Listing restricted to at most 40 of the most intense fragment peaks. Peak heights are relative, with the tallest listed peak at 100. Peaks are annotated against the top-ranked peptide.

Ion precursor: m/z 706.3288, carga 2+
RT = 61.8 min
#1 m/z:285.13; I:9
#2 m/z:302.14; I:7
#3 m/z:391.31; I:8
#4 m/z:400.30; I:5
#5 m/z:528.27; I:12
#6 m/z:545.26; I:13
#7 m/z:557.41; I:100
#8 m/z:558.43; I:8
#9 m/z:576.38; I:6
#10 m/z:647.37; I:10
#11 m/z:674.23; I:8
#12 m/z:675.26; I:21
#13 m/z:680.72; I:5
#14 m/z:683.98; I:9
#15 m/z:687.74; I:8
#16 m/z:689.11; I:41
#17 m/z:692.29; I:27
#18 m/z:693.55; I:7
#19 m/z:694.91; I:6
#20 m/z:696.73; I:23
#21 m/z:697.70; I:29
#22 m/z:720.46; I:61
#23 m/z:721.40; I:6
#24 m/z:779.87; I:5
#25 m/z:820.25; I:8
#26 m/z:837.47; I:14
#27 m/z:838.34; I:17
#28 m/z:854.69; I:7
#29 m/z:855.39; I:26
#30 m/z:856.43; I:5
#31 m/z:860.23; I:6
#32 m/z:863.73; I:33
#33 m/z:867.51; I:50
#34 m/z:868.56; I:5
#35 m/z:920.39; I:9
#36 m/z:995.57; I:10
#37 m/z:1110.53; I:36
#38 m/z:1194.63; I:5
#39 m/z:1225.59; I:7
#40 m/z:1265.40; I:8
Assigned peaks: 557.41 (y5), 720.46 (y6), 867.51 (y7), 995.57 (y8), 1110.53 (y9), 1225.59 (y10), 302.14 (b2), 545.26 (b4), 692.29 (b5), 855.39 (b6), 1194.63 (b9), 285.13 (b2-NH3), 528.27 (b4-NH3), 674.23 (b5-H2O), 675.26 (b5-NH3), 837.47 (b6-H2O), 838.34 (b6-NH3), 697.70 (prec-H2O^2+), 558.43 (y5 iso1), 721.40 (y6 iso1), 856.43 (b6 iso1), 868.56 (y7 iso1)
Call: WDDQFYPELAK (near certain, 99%)
Formula: C67H90N14O20 | Share of listed intensity explained: 70% | Neutral mass: 1410.643 Da | Residues whose order the peaks leave open: P7-L9, A10-K11

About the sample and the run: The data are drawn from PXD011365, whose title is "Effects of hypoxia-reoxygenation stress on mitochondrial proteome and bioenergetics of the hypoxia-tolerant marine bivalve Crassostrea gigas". Derived from Magallana gigas. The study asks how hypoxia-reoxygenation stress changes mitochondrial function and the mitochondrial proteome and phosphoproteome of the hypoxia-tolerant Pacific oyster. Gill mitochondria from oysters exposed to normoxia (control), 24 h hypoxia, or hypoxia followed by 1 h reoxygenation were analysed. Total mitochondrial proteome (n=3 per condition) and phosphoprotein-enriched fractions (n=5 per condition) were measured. Experimental condition: material: gill mitochondria. Cleaved with trypsin. How were the ions fragmented? By CID. Fragment m/z values are accurate only to about 0.5.